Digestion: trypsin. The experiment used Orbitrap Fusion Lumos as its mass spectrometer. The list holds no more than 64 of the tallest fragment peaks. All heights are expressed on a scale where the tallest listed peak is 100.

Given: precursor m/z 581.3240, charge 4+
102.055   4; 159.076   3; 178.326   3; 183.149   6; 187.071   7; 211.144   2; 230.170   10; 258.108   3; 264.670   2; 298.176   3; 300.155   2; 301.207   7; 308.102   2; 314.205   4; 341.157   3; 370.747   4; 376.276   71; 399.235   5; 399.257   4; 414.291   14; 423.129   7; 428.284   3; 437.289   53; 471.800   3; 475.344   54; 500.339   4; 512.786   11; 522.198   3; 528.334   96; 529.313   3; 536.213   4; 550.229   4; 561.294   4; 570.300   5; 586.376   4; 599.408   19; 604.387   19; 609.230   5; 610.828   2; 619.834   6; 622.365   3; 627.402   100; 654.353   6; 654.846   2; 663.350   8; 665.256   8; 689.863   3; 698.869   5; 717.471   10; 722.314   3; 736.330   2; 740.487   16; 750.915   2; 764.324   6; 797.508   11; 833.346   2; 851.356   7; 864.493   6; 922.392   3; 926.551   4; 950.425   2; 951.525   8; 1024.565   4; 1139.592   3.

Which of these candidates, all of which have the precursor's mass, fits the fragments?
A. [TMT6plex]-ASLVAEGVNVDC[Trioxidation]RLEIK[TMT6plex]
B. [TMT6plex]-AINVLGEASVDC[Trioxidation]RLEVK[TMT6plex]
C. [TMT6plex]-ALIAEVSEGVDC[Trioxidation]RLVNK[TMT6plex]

Candidate B: [TMT6plex]-AINVLGEASVDC[Trioxidation]RLEVK[TMT6plex]. The b and y ions that match come to 2 for A, 19 for B and 3 for C.

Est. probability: 90%
Matched peaks: 102.055: E immonium, 159.076: int(AS), 187.071: int(GE), 230.170: tag ion, 258.108: int(GEA), 300.155: int(LGE), 301.207: b1, 308.102: int(C[Trioxidation]R), 376.276: y1, 399.235: int(RLE), 414.291: b2, 423.129: int(DC[Trioxidation]R), 428.284: y5-H2O++, 437.289: y5++, 475.344: y2, 500.339: a3, 512.786: y6++, 522.198: int(VDC[Trioxidation]R), 528.334: b3, 536.213: int(DC[Trioxidation]RL), 550.229: int(C[Trioxidation]RLE), 561.294: y7-H2O++, 570.300: y7++, 586.376: y3-H2O, 599.408: a4, 604.387: y3, 610.828: y8-H2O++, 619.834: y8++, 627.402: b4, 663.350: y9++, 689.863: y10-H2O++, 698.869: y10++, 717.471: y4, 740.487: b5, 797.508: b6, 926.551: b7, 1024.565: y6, 1139.592: y7